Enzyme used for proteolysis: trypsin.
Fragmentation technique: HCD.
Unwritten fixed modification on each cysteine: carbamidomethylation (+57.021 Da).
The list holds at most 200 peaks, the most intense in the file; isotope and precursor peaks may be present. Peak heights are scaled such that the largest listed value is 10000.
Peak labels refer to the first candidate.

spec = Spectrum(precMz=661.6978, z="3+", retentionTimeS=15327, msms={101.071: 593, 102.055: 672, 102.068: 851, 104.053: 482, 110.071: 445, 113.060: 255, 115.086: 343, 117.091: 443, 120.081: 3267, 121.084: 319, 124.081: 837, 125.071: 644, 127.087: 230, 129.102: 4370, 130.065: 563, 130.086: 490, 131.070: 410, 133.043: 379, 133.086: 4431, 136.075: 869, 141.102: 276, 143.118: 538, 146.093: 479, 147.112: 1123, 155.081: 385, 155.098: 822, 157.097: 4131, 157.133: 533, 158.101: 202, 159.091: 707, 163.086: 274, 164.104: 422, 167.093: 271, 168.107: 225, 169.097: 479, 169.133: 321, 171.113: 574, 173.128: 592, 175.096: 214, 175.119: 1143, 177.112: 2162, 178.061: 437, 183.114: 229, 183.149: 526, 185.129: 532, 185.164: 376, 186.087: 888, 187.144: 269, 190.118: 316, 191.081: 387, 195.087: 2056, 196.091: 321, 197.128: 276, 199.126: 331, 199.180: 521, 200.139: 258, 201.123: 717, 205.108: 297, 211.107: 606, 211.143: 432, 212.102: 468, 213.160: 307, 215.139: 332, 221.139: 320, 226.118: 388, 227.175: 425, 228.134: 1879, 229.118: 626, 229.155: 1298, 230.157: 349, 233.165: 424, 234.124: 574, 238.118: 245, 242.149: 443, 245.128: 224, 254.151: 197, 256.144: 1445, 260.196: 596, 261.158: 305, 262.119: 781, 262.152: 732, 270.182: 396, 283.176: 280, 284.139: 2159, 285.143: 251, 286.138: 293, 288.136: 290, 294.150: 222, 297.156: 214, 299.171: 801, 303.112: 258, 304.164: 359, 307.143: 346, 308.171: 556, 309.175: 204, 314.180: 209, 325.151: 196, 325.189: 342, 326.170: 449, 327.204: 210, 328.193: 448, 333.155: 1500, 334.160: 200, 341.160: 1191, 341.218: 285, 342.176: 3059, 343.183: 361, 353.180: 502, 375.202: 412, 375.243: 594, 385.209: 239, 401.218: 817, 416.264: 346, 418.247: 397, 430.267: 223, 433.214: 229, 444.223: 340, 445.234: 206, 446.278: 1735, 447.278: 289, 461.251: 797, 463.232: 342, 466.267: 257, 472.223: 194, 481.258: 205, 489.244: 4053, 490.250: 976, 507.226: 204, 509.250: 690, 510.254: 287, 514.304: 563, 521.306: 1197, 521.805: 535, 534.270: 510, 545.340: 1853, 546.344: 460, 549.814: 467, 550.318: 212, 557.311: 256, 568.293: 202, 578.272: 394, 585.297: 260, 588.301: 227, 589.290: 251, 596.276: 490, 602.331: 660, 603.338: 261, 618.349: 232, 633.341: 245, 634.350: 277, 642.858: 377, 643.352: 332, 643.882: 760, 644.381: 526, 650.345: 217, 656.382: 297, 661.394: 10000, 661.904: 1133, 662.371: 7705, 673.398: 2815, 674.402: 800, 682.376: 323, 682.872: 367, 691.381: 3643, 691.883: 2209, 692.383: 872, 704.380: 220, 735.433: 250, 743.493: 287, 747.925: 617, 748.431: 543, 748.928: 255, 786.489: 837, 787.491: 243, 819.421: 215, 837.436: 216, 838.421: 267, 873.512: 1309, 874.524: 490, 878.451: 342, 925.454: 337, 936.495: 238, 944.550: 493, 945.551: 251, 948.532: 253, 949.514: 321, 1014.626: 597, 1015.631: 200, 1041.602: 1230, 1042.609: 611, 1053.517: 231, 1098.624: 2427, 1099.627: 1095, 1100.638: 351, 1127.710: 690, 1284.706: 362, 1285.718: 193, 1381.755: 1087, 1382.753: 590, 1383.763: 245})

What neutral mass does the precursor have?
1982.072 Da, which is the difference m/z − 1.00728 multiplied by 3.

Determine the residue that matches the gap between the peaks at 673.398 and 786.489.
The spacing comes out at 113.091. That corresponds to leucine or isoleucine (L/I), residue mass 113.084.

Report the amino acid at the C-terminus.
That is arginine (R).

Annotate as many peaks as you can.
ion	m/z
y_1+ +R	175.119
y_2+ +S	262.152
y_5+ +VAL	545.340
y_6+ +Q	673.398
y_7+ +I	786.489
y_8+ +S	873.512
y_9+ +A	944.550
y_10+ +P	1041.602
y_10++	521.306
y_11+ +G	1098.624
y_11++	549.814
y_12+ +W	1284.706
y_12++	642.858
y_13+ +P	1381.755
y_13++	691.381
y_14++ +I	747.925
b_1+ +[Carbamyl]-L	157.097
b_2+ +A	228.134
b_3+ +N	342.176
b_4+ +F	489.244
b_5+ +I	602.331
y_6-H2O++	328.193
y_13-H2O++	682.376
y_13-NH3++	682.872
b_3-NH3+	325.151
b_4-NH3+	472.223
b_5-NH3+	585.297
b_8-NH3+	925.454
a_1+	129.102
a_2+	200.139
a_3+	314.180
a_4+	461.251
internal GP-CO	127.087
internal PA-CO	141.102
internal VA-CO	143.118
internal GP	155.081
internal AL-CO	157.133
internal PA	169.097
internal VA	171.113
internal SI-CO	173.128
internal SI-H2O	183.114
internal IP-CO	183.149
internal AL	185.129
internal AN	186.087
internal SI	201.123
internal IP	211.143
internal GPA	226.118
internal FI-CO	233.165
internal NF-CO	234.124
internal IQ	242.149
internal PW-CO	256.144
internal FI	261.158
internal NF	262.119
internal PW	284.139
internal QVA	299.171
internal ANF	333.155
internal PWG	341.160
internal IQV	341.218
internal NFI	375.202
internal PWGPA	509.250
immonium Q	101.071
immonium F	120.081
immonium W	159.091
immonium F 13C	121.084
b_1+ 13C	158.101
internal PW 13C	285.143
internal ANF 13C	334.160
b_3+ 13C	343.183
b_4+ 13C	490.250
internal PWGPA 13C	510.254
y_10++ 13C	521.805
y_5+ 13C	546.344
y_11++ 13C	550.318
b_5+ 13C	603.338
y_6+ 13C	674.402
y_13++ 13C	691.883
y_13++ 13C2	692.383
y_14++ 13C	748.431
y_14++ 13C2	748.928
y_7+ 13C	787.491
y_9+ 13C	945.551
y_10+ 13C	1042.609
y_11+ 13C	1099.627
y_11+ 13C2	1100.638
y_12+ 13C	1285.718
y_13+ 13C	1382.753
y_13+ 13C2	1383.763

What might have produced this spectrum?
1) [Carbamyl]-LANFIPWGPASIQVALSR, 99%

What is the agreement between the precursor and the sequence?
Error -1.1 ppm vs. calculated m/z 661.6985.

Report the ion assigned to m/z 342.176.
The peak at m/z 342.176 is the ion b_3+, which here means the first 3 residues (LAN), charge 1+.